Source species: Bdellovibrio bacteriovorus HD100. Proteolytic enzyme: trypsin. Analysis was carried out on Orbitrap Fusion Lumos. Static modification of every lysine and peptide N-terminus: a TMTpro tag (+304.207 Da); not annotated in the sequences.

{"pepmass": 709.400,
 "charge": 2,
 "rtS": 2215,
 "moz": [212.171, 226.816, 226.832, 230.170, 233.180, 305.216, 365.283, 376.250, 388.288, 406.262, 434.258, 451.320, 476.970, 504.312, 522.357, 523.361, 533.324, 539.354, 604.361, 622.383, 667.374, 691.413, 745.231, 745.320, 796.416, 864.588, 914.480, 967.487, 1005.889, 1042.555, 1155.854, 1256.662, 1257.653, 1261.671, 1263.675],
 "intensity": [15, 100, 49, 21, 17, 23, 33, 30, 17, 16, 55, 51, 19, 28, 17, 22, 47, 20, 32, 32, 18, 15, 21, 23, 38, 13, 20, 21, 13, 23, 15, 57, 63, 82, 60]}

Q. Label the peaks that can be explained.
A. whole tag = 305.216; b1+ = 376.250; y1+ = 451.320; b2+ = 504.312; y3+ = 622.383; b3+ = 667.374; b4+ = 796.416; y5+ = 914.480; b6+ = 967.487; y6+ = 1042.555

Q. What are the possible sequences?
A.
#1 AQYEGNK, probability 95%

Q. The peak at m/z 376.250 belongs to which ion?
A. That's b1+ at m/z 376.250, in other words the first residue (A), charge 1+.

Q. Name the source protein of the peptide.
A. Putative hemagglutinin/hemolysin-related protein (Bd2292, Q6MKU0), residues 781 to 787.

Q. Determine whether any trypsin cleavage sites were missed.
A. None were missed.

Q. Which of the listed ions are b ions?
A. b1, b2, b3, b4 and b6.